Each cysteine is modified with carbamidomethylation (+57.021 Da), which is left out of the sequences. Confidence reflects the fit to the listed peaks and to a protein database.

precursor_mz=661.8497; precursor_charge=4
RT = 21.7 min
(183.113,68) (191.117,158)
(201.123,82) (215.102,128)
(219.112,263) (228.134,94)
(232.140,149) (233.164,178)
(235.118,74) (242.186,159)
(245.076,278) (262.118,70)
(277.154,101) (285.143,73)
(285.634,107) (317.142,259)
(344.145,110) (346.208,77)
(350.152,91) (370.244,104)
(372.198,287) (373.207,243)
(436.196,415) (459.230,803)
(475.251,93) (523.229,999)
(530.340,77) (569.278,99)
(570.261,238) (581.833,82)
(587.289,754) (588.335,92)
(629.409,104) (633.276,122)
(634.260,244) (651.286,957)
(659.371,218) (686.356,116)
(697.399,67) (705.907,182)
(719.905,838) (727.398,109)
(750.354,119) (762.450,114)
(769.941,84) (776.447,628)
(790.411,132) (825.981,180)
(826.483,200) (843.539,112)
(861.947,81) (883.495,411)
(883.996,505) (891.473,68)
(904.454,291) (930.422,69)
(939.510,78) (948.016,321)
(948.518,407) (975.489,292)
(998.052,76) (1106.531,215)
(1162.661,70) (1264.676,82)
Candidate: LKQELDKHGIYLIVDEVQSGM[Oxidation]GR 99%
PTMs: oxidation on M21
Precursor mass error: +0.2 ppm
Share of listed intensity explained: 71%
Bond coverage: 13 of 22
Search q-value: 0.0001
Protein: 4-aminobutyrate aminotransferase (COPRO5265_1072, B5Y9D6)
Position in protein: 243-265
Order not fixed by the main ion series: L1-K2, E4-D6, K7-I10, Y11-L12, G20-M21, G22-R23
Annotated peaks: 523.23 (y5), 651.29 (y6), 719.91 (b12++), 459.23 (y5-CH4SO), 587.29 (y6-CH4SO), 776.45 (b13++), 884.00 (b15++ isotope), 436.20 (y4), 883.50 (b15++), 948.52 (b16++ isotope), 948.02 (b16++), 372.20 (y4-CH4SO), 245.08 (internal DE), 317.14 (y6-H2O++), 634.26 (y6-NH3), 826.48 (b14++ isotope), 825.98 (b14++), 242.19 (b2), 232.14 (y2), 215.10 (internal VD), 633.28 (y6-H2O), 750.35 (y7), 686.36 (y7-CH4SO), 344.15 (internal VDE), 727.40 (b6), 370.24 (b3), 277.15 (internal IY), 228.13 (internal VQ), 581.83 (b10++), 939.51 (b16-NH3++), 262.12 (y5++), 1162.66 (b10), 930.42 (y9-CH4SO)

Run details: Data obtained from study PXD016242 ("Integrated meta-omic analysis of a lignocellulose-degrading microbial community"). Experimental condition: organism: SEM1b microbial consortium (Ruminiclostridium thermocellum, Coprothermobacter proteolyticus, Methanothermobacter thermautotrophicus and others); material: cells from culture; medium: spruce cellulose medium; time: 18 h. The digest was prepared with trypsin. Acquisition details: instrument Q Exactive, fragmentation HCD.